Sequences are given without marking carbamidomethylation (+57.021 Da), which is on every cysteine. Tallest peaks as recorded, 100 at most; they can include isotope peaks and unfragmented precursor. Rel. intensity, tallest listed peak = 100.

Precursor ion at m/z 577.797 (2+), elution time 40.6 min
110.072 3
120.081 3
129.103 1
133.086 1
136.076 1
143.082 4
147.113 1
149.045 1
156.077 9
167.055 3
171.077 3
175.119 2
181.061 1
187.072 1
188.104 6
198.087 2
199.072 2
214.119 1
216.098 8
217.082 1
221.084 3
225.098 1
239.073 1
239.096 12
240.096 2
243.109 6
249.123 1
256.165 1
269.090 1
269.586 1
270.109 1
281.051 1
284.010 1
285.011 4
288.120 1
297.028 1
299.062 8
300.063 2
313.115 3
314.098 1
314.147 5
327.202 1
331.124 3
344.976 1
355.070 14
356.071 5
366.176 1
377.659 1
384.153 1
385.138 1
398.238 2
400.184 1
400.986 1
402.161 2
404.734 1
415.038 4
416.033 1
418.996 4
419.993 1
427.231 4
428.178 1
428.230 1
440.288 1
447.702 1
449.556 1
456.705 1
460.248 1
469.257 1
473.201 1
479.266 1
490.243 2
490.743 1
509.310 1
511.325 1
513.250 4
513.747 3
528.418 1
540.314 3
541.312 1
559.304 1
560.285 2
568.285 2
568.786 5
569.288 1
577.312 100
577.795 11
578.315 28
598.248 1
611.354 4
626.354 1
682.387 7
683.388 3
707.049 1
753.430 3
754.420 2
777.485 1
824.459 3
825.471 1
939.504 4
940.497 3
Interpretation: NTDAAAALLASH
Probability: 99%
Lower-ranked matches: -
Modifications: none
Formula: C48H79N15O18
Calculated monoisotopic mass: 1153.5728 Da
Explained intensity: 31%
Backbone bonds with an ion: 10 of 11
Species: Homo sapiens
Observed mass: 1153.579 Da
Residues whose order the peaks leave open: N1-T2
Assignments: {"110.072": "Imm-H", "143.082": "int(AA)", "156.077": "y1+", "187.072": "int(DA)", "188.104": "a2+", "198.087": "b2-H2O+", "199.072": "b2-NH3+", "214.119": "int(AAA)", "216.098": "b2+", "217.082": "int(TD)", "225.098": "y2-H2O+", "243.109": "y2+", "256.165": "int(AAL)", "270.109": "int(TDA-H2O)", "288.120": "int(TDA)", "313.115": "b3-H2O+", "314.098": "b3-NH3+", "314.147": "y3+", "327.202": "int(AAAL)", "331.124": "b3+", "384.153": "b4-H2O+", "385.138": "b4-NH3+", "402.161": "b4+", "427.231": "y4+", "428.230": "y4+ M+1", "473.201": "b5+", "540.314": "y5+", "541.312": "y5+ M+1", "568.786": "p-H2O++", "569.288": "p-H2O++ M+1", "577.795": "p++", "598.248": "b7-NH3+", "611.354": "y6+", "682.387": "y7+", "683.388": "y7+ M+1", "753.430": "y8+", "824.459": "y9+", "939.504": "y10+"}

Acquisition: The biological material was derived from Homo sapiens. Fragmented using HCD.